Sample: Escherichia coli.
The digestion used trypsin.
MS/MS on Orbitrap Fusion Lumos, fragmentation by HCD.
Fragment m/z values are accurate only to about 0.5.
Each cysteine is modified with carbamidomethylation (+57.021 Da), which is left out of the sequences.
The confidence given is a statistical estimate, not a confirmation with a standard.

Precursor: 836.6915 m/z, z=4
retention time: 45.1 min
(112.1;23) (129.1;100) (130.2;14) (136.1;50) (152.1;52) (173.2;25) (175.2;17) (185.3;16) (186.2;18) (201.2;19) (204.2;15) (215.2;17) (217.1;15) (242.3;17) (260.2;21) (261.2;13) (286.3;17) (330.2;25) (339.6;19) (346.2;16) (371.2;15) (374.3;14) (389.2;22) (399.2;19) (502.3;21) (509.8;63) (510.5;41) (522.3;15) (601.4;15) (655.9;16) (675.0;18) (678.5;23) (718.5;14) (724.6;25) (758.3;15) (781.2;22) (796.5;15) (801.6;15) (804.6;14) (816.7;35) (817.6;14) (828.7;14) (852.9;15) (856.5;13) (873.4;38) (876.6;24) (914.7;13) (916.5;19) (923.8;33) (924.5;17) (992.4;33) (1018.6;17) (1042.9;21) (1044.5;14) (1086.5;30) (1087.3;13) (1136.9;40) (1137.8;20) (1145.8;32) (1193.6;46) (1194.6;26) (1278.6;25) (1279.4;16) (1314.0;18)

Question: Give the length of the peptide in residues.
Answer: It has 31 residues.

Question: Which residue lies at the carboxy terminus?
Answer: Arginine [R].

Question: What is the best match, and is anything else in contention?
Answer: MKETDIAGILTSTHTIALVGASDKPDRPSYR 99%

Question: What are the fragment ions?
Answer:
y1: 175.2
y4: 522.3
y5: 678.5
y8: 1018.6
y8²⁺: 509.8
y12²⁺: 675.0
y14²⁺: 781.2
y15²⁺: 816.7
y16²⁺: 873.4
y17²⁺: 923.8
y18²⁺: 992.4
y19²⁺: 1042.9
y20²⁺: 1086.5
y21²⁺: 1136.9
y21³⁺: 758.3
y22²⁺: 1193.6
y24²⁺: 1278.6
y24³⁺: 852.9
y25²⁺: 1314.0
y25³⁺: 876.6
b2: 260.2
b3: 389.2
b6: 718.5
b2-H2O: 242.3
b3-H2O: 371.2
y13²⁺ or y20³⁺: 724.6
imm(Y): 136.1